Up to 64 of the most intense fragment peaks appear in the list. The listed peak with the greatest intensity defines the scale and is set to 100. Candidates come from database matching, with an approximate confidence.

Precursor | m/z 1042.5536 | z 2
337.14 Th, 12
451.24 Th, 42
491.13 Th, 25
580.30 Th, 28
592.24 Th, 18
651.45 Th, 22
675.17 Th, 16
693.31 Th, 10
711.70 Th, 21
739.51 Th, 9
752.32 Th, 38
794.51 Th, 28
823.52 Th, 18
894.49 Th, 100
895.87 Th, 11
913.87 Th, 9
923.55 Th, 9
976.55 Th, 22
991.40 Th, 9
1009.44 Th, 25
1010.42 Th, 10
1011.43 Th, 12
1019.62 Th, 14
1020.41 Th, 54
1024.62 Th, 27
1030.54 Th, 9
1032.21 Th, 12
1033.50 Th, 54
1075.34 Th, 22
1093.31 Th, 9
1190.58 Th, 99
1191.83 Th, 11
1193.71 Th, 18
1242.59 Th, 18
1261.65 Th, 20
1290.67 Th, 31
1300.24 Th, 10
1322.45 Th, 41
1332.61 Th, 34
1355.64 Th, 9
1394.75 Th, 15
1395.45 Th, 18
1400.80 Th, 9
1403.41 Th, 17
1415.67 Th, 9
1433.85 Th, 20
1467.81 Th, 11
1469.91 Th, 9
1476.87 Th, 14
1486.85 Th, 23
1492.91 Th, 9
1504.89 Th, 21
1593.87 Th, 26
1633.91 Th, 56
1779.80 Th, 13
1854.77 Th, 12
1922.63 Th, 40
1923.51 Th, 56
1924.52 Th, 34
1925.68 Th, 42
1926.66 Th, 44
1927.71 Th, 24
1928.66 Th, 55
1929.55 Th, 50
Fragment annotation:
451.24 y1 +K(+304.21)
580.30 y2 +E
651.45 y3 +A
752.32 y4 +T
823.52 y5 +A
894.49 y6 +A
1009.44 y7 +D
1290.67 y10 +E(-18.01)AV
1492.91 y12 +TT
1593.87 y13 +T
491.13 b2 +(+304.21)-GE
592.24 b3 +T
693.31 b4 +T
794.51 b5 +T
976.55 b7 +E(-18.01)A
1075.34 b8 +V
1190.58 b9 +D
1261.65 b10 +A
1332.61 b11 +A
1433.85 b12 +T
1504.89 b13 +A
1633.91 b14 +E
991.40 y7-H2O
675.17 b4-H2O
1415.67 b12-H2O
1486.85 b13-H2O
1033.50 parent-H2O++
1010.42 y7 M+1
ID: (+304.21)-GETTTE(-18.01)AVDAATAEK(+304.21)
Match confidence: 70%
Alternative assignments: none of these, probability 30%

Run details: organism=Mus musculus. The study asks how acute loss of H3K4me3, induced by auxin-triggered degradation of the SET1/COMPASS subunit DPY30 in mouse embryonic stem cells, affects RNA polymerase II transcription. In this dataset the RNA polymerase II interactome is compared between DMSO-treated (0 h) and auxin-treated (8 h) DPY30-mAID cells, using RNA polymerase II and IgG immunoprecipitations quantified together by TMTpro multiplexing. Experimental condition: strain: E14 embryonic stem cells, DPY30-mAID; material: cells; extract: immunoprecipitate; mixed conditions: vehicle (DMSO) 0 h and auxin 8 h; anti-RNA polymerase II and IgG control pull-downs. Enzymatic digestion was performed using trypsin. Acquired on Orbitrap Fusion Lumos with CID. Fragment masses are of low resolution, good to about 0.5 m/z.